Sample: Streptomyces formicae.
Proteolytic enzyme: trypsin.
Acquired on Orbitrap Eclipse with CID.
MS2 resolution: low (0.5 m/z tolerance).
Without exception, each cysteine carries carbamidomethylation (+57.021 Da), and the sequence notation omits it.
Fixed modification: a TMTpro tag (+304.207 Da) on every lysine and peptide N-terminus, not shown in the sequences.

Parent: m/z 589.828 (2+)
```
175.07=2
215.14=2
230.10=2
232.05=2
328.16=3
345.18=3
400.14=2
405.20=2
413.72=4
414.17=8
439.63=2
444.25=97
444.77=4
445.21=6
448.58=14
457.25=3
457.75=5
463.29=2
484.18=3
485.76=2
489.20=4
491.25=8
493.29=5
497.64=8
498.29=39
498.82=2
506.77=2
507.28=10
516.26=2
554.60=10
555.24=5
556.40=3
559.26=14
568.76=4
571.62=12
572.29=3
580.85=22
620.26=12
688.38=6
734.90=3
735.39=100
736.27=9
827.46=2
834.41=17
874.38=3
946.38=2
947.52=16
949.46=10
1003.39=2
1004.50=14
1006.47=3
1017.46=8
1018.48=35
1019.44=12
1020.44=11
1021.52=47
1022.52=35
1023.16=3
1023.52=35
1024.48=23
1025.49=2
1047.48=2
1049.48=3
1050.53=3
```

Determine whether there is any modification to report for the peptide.
No reportable modification.

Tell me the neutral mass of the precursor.
Evaluating 2 × (m/z − 1.00728) gives 1177.641 Da.

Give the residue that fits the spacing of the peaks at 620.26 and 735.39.
Observed difference: 115.13. Matching residue: aspartate (D). Residue mass: 115.03.

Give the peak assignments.
ion	m/z
y1	175.07
y2	232.05
y3	345.18
y4	444.25
y5	559.26
y6	688.38
b1	491.25
b2	620.26
b3	735.39
b4	834.41
b5	947.52
b6	1004.50
y2-NH3	215.14
y3-NH3	328.16
a1	463.29
precursor-H2O 2+	580.85
b3 13C	736.27

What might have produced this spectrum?
1) WEDVLGR (prob. 0.99)

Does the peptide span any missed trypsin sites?
There are none.

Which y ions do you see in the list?
y1, y2, y3, y4, y5 and y6.

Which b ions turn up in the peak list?
b1, b2, b3, b4, b5 and b6.